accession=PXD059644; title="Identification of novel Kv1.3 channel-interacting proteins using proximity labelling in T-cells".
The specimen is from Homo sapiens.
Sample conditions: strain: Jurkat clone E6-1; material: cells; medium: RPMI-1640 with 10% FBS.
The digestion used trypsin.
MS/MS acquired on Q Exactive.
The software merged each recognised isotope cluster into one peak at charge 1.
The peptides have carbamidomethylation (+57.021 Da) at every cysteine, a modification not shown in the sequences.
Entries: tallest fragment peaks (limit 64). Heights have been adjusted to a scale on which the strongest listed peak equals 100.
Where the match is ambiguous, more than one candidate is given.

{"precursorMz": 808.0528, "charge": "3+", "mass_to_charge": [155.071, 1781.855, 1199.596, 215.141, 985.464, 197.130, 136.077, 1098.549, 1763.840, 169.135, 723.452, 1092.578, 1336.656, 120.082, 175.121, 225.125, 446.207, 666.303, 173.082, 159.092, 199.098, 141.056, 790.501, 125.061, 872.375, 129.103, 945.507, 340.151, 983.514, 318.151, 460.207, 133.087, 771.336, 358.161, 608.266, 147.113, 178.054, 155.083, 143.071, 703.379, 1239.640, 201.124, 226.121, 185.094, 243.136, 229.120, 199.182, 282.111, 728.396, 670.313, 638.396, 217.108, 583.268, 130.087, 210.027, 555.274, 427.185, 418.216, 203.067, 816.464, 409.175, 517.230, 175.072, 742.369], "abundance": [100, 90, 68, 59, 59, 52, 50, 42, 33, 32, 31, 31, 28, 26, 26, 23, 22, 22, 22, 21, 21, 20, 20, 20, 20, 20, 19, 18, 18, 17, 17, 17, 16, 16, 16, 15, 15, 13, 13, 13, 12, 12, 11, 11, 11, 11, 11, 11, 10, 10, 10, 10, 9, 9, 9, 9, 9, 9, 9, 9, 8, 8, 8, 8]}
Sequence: ELDSPVPGYQHTILTYSWCR
Match confidence: confident, 99%
Modifications: only the fixed ones; Calculated monoisotopic mass: 2421.1423 Da; Precursor error: -2.4 ppm; Matched intensity: 55%; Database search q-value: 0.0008; Protein match: 1-phosphatidylinositol 3-phosphate 5-kinase (PIKFYVE, Q9Y2I7); Species: Homo sapiens
Annotated peaks:
175.121 y1
608.266 y4
771.336 y5
872.375 y6
985.464 y7
1098.549 y8
1199.596 y9
1336.656 y10
1781.855 y14
243.136 b2
358.161 b3
1763.840 y14-H2O
225.125 b2-H2O
340.151 b3-H2O
427.185 b4-H2O
215.141 a2
155.083 PG internal
169.135 PV-CO internal
175.072 DS-CO internal
185.094 SP internal
197.130 PV internal
201.124 LD-CO internal
203.067 DS internal
229.120 LD internal
446.207 PGYQ internal
583.268 PGYQH internal
136.077 imm Y
159.092 imm W